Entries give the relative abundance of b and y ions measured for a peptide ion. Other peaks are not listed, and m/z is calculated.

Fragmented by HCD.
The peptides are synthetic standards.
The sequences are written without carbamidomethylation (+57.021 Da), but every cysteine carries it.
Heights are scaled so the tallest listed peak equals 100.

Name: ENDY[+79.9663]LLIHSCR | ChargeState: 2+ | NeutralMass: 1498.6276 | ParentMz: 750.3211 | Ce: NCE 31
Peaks
175.119 (I=10) [y_1+]
335.150 (I=7) [y_2+]
336.666 (I=1) [y_5++]
359.120 (I=4) [b_3+]
422.182 (I=38) [y_3+]
449.750 (I=1) [y_7++]
559.241 (I=100) [y_4+]
571.265 (I=12) [y_8++]
602.149 (I=9) [b_4+]
628.778 (I=10) [y_9++]
672.325 (I=54) [y_5+]
685.800 (I=8) [y_10++]
715.233 (I=12) [b_5+]
785.409 (I=44) [y_6+]
828.318 (I=7) [b_6+]
898.493 (I=22) [y_7+]
941.402 (I=1) [b_7+]
1078.460 (I=3) [b_8+]
1141.522 (I=7) [y_8+]
1256.549 (I=9) [y_9+]
$$$$

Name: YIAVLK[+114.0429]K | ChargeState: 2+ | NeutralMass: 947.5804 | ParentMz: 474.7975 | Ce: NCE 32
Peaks
147.113 (I=11) [y_1+]
277.155 (I=26) [b_2+]
348.192 (I=9) [b_3+]
389.251 (I=41) [y_2+]
502.335 (I=41) [y_3+]
601.403 (I=20) [y_4+]
672.440 (I=100) [y_5+]
785.524 (I=6) [y_6+]
$$$$

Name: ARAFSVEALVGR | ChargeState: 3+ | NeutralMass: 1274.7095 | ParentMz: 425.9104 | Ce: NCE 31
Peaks
166.108 (I=1) [y_3++]
175.119 (I=18) [y_1+]
222.650 (I=7) [y_4++]
228.146 (I=3) [b_2+]
232.140 (I=52) [y_2+]
267.145 (I=3) [b_5++]
299.183 (I=3) [b_3+]
316.679 (I=1) [b_6++]
331.209 (I=100) [y_3+]
381.201 (I=2) [b_7++]
444.293 (I=70) [y_4+]
446.251 (I=9) [b_4+]
515.330 (I=90) [y_5+]
533.283 (I=78) [b_5+]
632.352 (I=60) [b_6+]
644.373 (I=65) [y_6+]
761.394 (I=58) [b_7+]
832.431 (I=34) [b_8+]
945.515 (I=5) [b_9+]
$$$$

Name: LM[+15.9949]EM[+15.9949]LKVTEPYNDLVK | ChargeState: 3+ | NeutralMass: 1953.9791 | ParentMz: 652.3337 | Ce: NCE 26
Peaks
147.113 (I=6) [y_1+]
246.181 (I=3) [y_2+]
261.127 (I=14) [b_2+]
359.265 (I=3) [y_3+]
389.696 (I=3) [b_6++]
390.169 (I=3) [b_3+]
424.729 (I=43) [y_7++]
439.230 (I=6) [b_7++]
474.292 (I=1) [y_4+]
489.754 (I=5) [b_8++]
537.205 (I=4) [b_4+]
554.275 (I=11) [b_9++]
588.335 (I=5) [y_5+]
602.801 (I=1) [b_10++]
650.289 (I=8) [b_5+]
709.898 (I=3) [y_12++]
751.398 (I=6) [y_6+]
778.384 (I=4) [b_6+]
783.416 (I=5) [y_13++]
798.868 (I=4) [b_13++]
847.937 (I=36) [y_14++]
848.451 (I=100) [y_7+]
877.452 (I=5) [b_7+]
921.455 (I=14) [y_15++]
977.494 (I=9) [y_8+]
978.500 (I=7) [b_8+]
1078.542 (I=10) [y_9+]
1107.542 (I=9) [b_9+]
1177.610 (I=3) [y_10+]
$$$$

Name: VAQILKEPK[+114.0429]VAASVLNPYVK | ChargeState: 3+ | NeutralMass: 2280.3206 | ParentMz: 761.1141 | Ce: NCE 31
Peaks
147.113 (I=12) [y_1+]
171.113 (I=34) [b_2+]
246.181 (I=8) [y_2+]
299.171 (I=100) [b_3+]
409.245 (I=3) [y_3+]
412.255 (I=30) [b_4+]
440.269 (I=3) [b_8++]
506.297 (I=56) [y_4+]
525.340 (I=16) [b_5+]
561.338 (I=7) [b_9++]
620.340 (I=23) [y_5+]
646.390 (I=3) [b_11++]
653.434 (I=3) [b_6+]
681.909 (I=3) [b_12++]
701.906 (I=2) [y_12++]
733.424 (I=45) [y_6+]
750.433 (I=51) [y_13++]
774.959 (I=2) [b_14++]
782.477 (I=33) [b_7+]
814.954 (I=3) [y_14++]
831.501 (I=3) [b_15++]
832.493 (I=24) [y_7+]
879.001 (I=25) [y_15++]
919.525 (I=69) [y_8+]
935.543 (I=40) [y_16++]
937.049 (I=4) [b_17++]
990.562 (I=66) [y_9+]
992.086 (I=27) [y_17++]
1056.115 (I=9) [y_18++]
1061.599 (I=84) [y_10+]
1091.633 (I=6) [y_19++]
1121.668 (I=8) [b_9+]
1160.667 (I=22) [y_11+]
1220.736 (I=6) [b_10+]
1499.858 (I=7) [y_13+]
$$$$

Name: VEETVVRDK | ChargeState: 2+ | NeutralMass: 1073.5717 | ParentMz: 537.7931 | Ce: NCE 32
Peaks
147.113 (I=12) [y_1+]
229.118 (I=54) [b_2+]
262.140 (I=3) [y_2+]
358.161 (I=7) [b_3+]
359.216 (I=4) [y_6++]
418.241 (I=9) [y_3+]
423.738 (I=11) [y_7++]
459.209 (I=4) [b_4+]
488.259 (I=18) [y_8++]
517.309 (I=30) [y_4+]
558.277 (I=1) [b_5+]
616.378 (I=26) [y_5+]
717.425 (I=55) [y_6+]
846.468 (I=100) [y_7+]
928.473 (I=4) [b_8+]
975.511 (I=35) [y_8+]
$$$$

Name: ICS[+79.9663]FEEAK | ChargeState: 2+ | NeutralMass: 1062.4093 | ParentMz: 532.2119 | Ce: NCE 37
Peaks
147.113 (I=68) [y_1+]
218.150 (I=100) [y_2+]
274.122 (I=22) [b_2+]
347.193 (I=42) [y_3+]
441.120 (I=4) [b_3+]
475.670 (I=7) [y_7++]
476.235 (I=43) [y_4+]
623.304 (I=34) [y_5+]
790.302 (I=10) [y_6+]
950.333 (I=6) [y_7+]
$$$$

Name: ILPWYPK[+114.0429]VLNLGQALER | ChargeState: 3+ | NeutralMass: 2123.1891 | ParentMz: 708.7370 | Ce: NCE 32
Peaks
175.119 (I=8) [y_1+]
227.175 (I=20) [b_2+]
304.162 (I=4) [y_2+]
337.185 (I=1) [y_6++]
417.246 (I=9) [y_3+]
450.749 (I=2) [y_8++]
488.283 (I=18) [y_4+]
616.341 (I=18) [y_5+]
669.882 (I=1) [b_10++]
673.371 (I=100) [b_5+]
677.894 (I=4) [y_11++]
726.424 (I=91) [b_11++]
786.447 (I=34) [y_7+]
807.952 (I=35) [y_13++]
900.490 (I=49) [y_8+]
900.991 (I=3) [y_14++]
949.518 (I=20) [y_15++]
1013.574 (I=25) [y_9+]
1112.642 (I=15) [y_10+]
1354.780 (I=4) [y_11+]
1451.833 (I=25) [y_12+]
1614.896 (I=4) [y_13+]
$$$$

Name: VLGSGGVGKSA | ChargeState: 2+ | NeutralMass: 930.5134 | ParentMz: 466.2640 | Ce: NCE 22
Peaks
177.087 (I=5) [y_2+]
213.160 (I=40) [b_2+]
270.181 (I=5) [b_3+]
357.213 (I=4) [b_4+]
360.188 (I=2) [y_9++]
362.203 (I=7) [y_4+]
414.235 (I=1) [b_5+]
416.730 (I=9) [y_10++]
421.740 (I=4) [b_10++]
461.272 (I=2) [y_5+]
471.256 (I=1) [b_6+]
518.293 (I=4) [y_6+]
570.325 (I=3) [b_7+]
575.315 (I=11) [y_7+]
662.347 (I=8) [y_8+]
719.368 (I=100) [y_9+]
755.441 (I=4) [b_9+]
832.452 (I=12) [y_10+]
842.473 (I=1) [b_10+]
$$$$

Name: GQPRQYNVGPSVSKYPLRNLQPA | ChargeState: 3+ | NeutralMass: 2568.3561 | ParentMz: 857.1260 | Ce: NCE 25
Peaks
186.087 (I=6) [b_2+]
187.108 (I=100) [y_2+]
315.166 (I=3) [y_3+]
422.707 (I=2) [b_7++]
472.241 (I=5) [b_8++]
500.752 (I=5) [b_9++]
536.301 (I=3) [y_9++]
549.278 (I=3) [b_10++]
592.794 (I=6) [b_11++]
600.348 (I=5) [y_10++]
642.328 (I=5) [b_12++]
643.864 (I=5) [y_11++]
685.844 (I=8) [b_13++]
693.399 (I=3) [y_12++]
698.394 (I=2) [y_6+]
730.363 (I=3) [b_6+]
749.892 (I=9) [b_14++]
785.441 (I=8) [y_14++]
811.478 (I=2) [y_7+]
813.952 (I=8) [y_15++]
831.423 (I=59) [b_15++]
844.406 (I=6) [b_7+]
863.486 (I=3) [y_16++]
908.531 (I=62) [y_8+]
936.492 (I=2) [b_17++]
943.474 (I=21) [b_8+]
1000.496 (I=17) [b_9+]
1071.595 (I=33) [y_9+]
1128.106 (I=9) [b_20++]
1184.581 (I=6) [b_11+]
1192.135 (I=77) [b_21++]
1192.645 (I=97) [y_21++]
1199.690 (I=8) [y_10+]
1256.675 (I=2) [y_22++]
1283.649 (I=9) [b_12+]
1286.722 (I=14) [y_11+]
1370.681 (I=5) [b_13+]
$$$$

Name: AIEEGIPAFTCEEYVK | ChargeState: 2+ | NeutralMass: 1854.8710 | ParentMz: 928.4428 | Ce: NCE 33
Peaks
147.113 (I=4) [y_1+]
185.128 (I=16) [b_2+]
246.181 (I=3) [y_2+]
314.171 (I=8) [b_3+]
409.245 (I=4) [y_3+]
443.214 (I=4) [b_4+]
500.235 (I=28) [b_5+]
538.287 (I=4) [y_4+]
613.319 (I=4) [b_6+]
622.287 (I=9) [y_10++]
827.360 (I=6) [y_6+]
1075.476 (I=8) [y_8+]
1146.514 (I=5) [y_9+]
1243.566 (I=100) [y_10+]
1356.650 (I=2) [y_11+]
1413.672 (I=5) [y_12+]
1542.714 (I=2) [y_13+]
1671.757 (I=2) [y_14+]
$$$$